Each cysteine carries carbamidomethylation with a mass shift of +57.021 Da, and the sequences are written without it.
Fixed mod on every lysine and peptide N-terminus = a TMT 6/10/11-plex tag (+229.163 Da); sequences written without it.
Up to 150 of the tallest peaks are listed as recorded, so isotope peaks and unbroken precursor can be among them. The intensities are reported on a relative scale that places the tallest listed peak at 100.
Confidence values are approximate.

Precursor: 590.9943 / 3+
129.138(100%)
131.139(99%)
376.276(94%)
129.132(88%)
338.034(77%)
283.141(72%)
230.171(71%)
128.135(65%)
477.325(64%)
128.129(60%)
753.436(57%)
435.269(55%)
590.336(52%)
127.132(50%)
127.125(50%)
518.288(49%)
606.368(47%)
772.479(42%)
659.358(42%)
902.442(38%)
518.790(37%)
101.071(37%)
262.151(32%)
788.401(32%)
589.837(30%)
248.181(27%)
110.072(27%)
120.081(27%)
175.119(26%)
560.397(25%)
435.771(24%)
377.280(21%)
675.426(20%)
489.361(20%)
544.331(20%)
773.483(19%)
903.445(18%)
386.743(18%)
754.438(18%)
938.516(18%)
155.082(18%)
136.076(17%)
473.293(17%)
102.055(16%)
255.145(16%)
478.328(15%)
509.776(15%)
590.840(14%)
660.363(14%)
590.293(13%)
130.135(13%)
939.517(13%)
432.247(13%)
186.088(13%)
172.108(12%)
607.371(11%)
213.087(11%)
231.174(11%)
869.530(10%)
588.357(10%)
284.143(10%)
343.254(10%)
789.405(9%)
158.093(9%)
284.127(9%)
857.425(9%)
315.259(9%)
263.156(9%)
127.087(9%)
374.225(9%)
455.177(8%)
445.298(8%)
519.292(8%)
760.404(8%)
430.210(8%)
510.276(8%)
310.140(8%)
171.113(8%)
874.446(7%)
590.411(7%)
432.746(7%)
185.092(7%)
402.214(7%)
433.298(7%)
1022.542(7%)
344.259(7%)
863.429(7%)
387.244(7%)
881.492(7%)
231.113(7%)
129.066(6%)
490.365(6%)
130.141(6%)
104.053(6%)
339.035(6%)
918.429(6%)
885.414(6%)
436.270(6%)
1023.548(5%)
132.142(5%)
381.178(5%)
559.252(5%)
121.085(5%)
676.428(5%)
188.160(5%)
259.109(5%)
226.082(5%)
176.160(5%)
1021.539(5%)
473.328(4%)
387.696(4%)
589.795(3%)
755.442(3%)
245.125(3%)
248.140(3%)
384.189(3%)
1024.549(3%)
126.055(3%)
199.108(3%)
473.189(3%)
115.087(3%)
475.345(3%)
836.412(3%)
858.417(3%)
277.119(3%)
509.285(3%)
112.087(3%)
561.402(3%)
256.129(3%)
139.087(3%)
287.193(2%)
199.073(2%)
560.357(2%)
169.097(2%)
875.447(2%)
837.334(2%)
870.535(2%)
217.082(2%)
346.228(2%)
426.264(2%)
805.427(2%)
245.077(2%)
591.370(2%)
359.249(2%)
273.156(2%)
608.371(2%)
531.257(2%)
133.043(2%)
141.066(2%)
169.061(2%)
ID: GSVADENPPDALK [0.99]
Molecular formula: C71[13C]8H129N17[15N]2O26
Mass error: +2.6 ppm
Explained intensity: 51%
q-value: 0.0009
Taxon: Oreochromis niloticus
Precursor neutral mass: 1769.961 Da
Stretches of unproven order: none
Fragment assignments: imm. E (102.055), reporter (127.125), reporter (127.132), reporter (128.129), reporter (128.135), reporter (129.132), reporter (129.138), reporter (130.135), reporter (130.141), reporter (131.139), reporter iso1 (132.142), tag ion (230.171), tag ion iso1 (231.174), internal PDA (284.127), b1 (287.193), internal PPD (310.140), a2 (346.228), y1-NH3 (359.249), b2 (374.225), y1 (376.276), y1 iso1 (377.280), internal PPDA (381.178), y5²⁺ (386.743), y5²⁺ iso1 (387.244), y6-H2O²⁺ (426.264), y6²⁺ (435.269), y6²⁺ iso1 (435.771), y6²⁺ iso2 (436.270), a3 (445.298), b3 (473.293), y2 (489.361), y2 iso1 (490.365), b4 (544.331), y3 (560.397), y3 iso1 (561.402), b5 (659.358), b5 iso1 (660.363), y4 (675.426), y4 iso1 (676.428), a6 (760.404), y5 (772.479), y5 iso1 (773.483), b6 (788.401), b6 iso1 (789.405), y6 (869.530), y6 iso1 (870.535), a7 (874.446), a7 iso1 (875.447), b7-NH3 (885.414), b7 (902.442), b7 iso1 (903.445)

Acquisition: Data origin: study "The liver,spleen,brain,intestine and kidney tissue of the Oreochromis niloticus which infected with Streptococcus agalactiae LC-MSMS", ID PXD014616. Source organism: Oreochromis niloticus niloticus. Conditions of this sample: fraction: 5. enzyme=trypsin. Precursors were fragmented using HCD; instrument: Q Exactive.